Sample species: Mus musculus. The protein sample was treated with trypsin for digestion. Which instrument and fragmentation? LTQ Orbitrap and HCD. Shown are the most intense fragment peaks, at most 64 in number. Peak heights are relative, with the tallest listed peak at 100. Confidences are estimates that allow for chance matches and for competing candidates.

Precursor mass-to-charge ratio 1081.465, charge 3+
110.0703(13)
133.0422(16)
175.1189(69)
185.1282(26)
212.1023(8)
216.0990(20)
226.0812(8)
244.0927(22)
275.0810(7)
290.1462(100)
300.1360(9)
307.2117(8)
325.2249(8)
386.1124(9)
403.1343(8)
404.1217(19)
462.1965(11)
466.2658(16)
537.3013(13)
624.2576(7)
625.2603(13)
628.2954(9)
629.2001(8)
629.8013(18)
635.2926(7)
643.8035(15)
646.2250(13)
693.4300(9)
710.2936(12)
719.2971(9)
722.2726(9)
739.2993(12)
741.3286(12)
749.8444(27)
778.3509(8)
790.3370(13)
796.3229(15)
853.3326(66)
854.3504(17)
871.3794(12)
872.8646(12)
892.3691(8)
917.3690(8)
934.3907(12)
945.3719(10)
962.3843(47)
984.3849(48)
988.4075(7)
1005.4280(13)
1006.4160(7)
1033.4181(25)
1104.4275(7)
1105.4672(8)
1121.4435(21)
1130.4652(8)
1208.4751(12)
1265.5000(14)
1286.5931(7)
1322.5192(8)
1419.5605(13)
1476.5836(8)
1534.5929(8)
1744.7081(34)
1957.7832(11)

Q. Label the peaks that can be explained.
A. [(175.12, "y1 +R"), (290.15, "y2 +D"), (462.20, "y4 +GD"), (625.26, "y5 +Y"), (739.30, "y6 +N"), (796.32, "y7 +G"), (853.33, "y8 +G"), (984.38, "y9 +M"), (1121.44, "y10 +H"), (1208.48, "y11 +S"), (1265.50, "y12 +G"), (1322.52, "y13 +G"), (1419.56, "y14 +P"), (710.29, "y14++"), (1476.58, "y15 +G"), (1744.71, "y19"), (872.86, "y19++"), (244.09, "b2 +NE"), (404.12, "b3 +C[Carbamidomethyl]"), (646.23, "b5 +NQ"), (962.38, "b7 +C[Carbamidomethyl]K[Dimethyl]"), (1033.42, "b8 +A"), (1130.47, "b9 +P"), (1286.59, "b10 +K[Dimethyl]"), (643.80, "b10++"), (749.84, "b12++ +PD"), (778.35, "b13++ +G"), (722.27, "y6-NH3"), (1104.43, "y10-NH3"), (226.08, "b2-H2O"), (386.11, "b3-H2O"), (629.20, "b5-NH3"), (635.29, "b10-NH3++"), (741.33, "b12-NH3++"), (216.10, "a2"), (934.39, "a7"), (1005.43, "a8"), (212.10, "int GPG"), (275.08, "int C[Carbamidomethyl]N"), (325.22, "int K[Dimethyl]AP"), (466.27, "int PK[Dimethyl]PD"), (110.07, "immonium H"), (133.04, "immonium C(cam)")]

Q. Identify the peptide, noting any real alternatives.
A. NEC[Carbamidomethyl]NQC[Carbamidomethyl]K[Dimethyl]APK[Dimethyl]PDGPGGGPGGSHMGGNYGDDR - very likely

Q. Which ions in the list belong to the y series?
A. y1, y2, y4, y5, y6, y7, y8, y9, y10, y11, y12, y13, y14, y15 and y19.

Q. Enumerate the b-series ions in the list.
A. b2, b3, b5, b7, b8, b9, b10, b12 and b13.

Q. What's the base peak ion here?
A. The annotation at m/z 290.1462 is y2, which stands for the last 2 residues (DR), charge 1+.